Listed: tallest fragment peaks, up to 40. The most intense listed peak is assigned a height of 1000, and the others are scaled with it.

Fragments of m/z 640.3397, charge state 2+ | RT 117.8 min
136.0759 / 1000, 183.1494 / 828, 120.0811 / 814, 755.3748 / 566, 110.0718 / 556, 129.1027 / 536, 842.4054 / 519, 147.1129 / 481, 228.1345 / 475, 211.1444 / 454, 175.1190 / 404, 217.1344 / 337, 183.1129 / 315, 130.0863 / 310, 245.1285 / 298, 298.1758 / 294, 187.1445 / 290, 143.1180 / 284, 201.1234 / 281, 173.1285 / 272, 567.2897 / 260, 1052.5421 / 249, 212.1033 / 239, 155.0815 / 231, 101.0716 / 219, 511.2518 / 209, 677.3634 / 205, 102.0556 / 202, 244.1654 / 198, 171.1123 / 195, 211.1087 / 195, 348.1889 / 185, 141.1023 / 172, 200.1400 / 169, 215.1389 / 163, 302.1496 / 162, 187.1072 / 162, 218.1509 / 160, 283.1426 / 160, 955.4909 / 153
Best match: LNPLSPFYNSK (99%)
Mods: none
Chemical formula: C60H90N14O17
Source protein: Spondin-1 (spon-1, Q19305)
Taxon: Caenorhabditis elegans
Observed mass: 1278.665 Da
Order not shown by the fragments: L1-N2, P6-F7, N9-S10
Marked peaks:
120.0811 → imm. F
129.1027 → y1-H2O+
130.0863 → y1-NH3+
136.0759 → imm. Y
147.1129 → y1+
173.1285 → int. LS-CO
183.1129 → int. LS-H2O
183.1494 → int. PL-CO
200.1400 → a2+
201.1234 → int. LS
211.1087 → b2-NH3+
211.1444 → int. PL
212.1033 → int. NP
217.1344 → int. PF-CO
228.1345 → b2+
245.1285 → int. PF
298.1758 → int. PLS
348.1889 → y3+
511.2518 → y4+
755.3748 → y6+
842.4054 → y7+
955.4909 → y8+
1052.5421 → y9+

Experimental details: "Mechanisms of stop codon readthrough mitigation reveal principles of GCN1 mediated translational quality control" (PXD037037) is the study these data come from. The study covers Caenorhabditis elegans and Homo sapiens. The sample was digested using trypsin. The instrument in this experiment was Q Exactive HF; ions were fragmented by HCD.